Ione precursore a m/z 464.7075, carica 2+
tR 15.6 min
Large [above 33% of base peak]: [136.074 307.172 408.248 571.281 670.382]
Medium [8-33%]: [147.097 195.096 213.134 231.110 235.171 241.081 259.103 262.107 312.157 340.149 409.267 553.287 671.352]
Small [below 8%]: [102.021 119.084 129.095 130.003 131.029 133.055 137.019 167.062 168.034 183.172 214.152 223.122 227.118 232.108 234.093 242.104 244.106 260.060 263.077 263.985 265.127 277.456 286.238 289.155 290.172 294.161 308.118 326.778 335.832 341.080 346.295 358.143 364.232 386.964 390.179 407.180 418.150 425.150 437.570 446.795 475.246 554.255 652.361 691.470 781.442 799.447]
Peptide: EEVYTC(+57.02)K
Confidence: 60%
Other candidates: anything else - 40%
Observed mass: 927.400 Da
Fragment ions: {"390.179": "y_3-H2O", "241.081": "b_2-H2O", "340.149": "b_3-H2O", "136.074": "imm(Y)"}

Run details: Fragmentation technique: HCD. No biological sample was used; the peptides were synthesised.